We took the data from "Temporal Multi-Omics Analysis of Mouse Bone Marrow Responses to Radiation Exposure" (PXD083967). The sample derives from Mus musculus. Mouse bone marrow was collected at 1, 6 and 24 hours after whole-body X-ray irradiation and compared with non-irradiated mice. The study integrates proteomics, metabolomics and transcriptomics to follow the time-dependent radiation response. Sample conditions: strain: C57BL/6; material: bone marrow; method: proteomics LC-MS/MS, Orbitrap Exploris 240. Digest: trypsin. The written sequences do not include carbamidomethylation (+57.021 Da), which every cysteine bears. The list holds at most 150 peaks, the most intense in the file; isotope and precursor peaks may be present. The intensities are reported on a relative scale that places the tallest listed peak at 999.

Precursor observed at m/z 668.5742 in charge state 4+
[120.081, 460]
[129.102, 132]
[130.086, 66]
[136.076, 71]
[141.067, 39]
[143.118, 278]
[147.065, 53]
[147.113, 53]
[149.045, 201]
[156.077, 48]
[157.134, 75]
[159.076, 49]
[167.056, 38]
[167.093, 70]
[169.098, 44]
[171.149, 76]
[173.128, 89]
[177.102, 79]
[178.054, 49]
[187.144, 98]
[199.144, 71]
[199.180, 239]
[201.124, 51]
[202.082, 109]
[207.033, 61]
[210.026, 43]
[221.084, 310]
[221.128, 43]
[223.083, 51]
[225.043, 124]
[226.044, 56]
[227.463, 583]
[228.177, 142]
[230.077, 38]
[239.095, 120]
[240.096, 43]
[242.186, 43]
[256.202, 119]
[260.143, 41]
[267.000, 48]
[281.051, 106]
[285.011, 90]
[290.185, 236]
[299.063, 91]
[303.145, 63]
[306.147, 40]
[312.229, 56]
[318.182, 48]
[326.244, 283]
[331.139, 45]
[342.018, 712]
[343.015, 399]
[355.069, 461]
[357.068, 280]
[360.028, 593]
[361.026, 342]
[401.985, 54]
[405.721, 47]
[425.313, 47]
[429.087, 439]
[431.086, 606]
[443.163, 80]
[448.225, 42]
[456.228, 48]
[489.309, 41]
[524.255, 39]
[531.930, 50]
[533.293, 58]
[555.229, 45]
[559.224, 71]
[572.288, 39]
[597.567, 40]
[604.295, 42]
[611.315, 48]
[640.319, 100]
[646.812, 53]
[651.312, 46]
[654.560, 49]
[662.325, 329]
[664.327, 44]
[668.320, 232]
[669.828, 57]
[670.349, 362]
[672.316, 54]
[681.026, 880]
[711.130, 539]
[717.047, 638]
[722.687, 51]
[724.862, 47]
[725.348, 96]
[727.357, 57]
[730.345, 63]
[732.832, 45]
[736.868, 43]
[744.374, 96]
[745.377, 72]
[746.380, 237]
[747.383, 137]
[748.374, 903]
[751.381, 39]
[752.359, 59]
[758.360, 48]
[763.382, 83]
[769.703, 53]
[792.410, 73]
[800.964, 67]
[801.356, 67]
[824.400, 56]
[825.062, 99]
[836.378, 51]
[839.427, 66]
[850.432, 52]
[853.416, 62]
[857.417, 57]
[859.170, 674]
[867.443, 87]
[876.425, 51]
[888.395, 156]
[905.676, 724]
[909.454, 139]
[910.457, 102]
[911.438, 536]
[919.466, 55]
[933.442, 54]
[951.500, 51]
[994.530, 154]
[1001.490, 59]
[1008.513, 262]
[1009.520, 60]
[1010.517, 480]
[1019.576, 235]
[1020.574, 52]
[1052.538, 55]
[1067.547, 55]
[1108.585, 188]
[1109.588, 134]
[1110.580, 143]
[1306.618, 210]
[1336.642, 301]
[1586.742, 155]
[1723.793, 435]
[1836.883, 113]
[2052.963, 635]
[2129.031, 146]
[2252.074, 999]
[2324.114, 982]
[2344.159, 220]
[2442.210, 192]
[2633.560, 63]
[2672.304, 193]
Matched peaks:
m/z 748.374: b14-NH3++
m/z 120.081: Imm-F
m/z 1306.618: y11
m/z 2442.210: y22
m/z 888.395: y7
m/z 129.102: y1-H2O
m/z 202.082: a2
m/z 792.410: b15++
m/z 559.224: y4
m/z 801.356: y6
m/z 130.086: y1-NH3
m/z 853.416: y15++
m/z 1001.490: y8
m/z 672.316: y5
m/z 147.113: y1
m/z 732.832: y13++
m/z 664.327: prec-NH3++++
m/z 230.077: b2
Candidate peptides:
#1 NDGLNHLDSLKGTFASLSELHCDK (confidence 90%)
Modified residues: only the fixed ones
Error: -1.2 ppm
Matched intensity: 11%
Bond coverage: 11 of 23
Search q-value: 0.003
Neutral mass: 2670.268 Da
Specificity: one end was not made by the enzyme
Order not shown by the fragments: N1-D2, G3-S9, L10-K11, G12-T13, F14-A15, H21-D23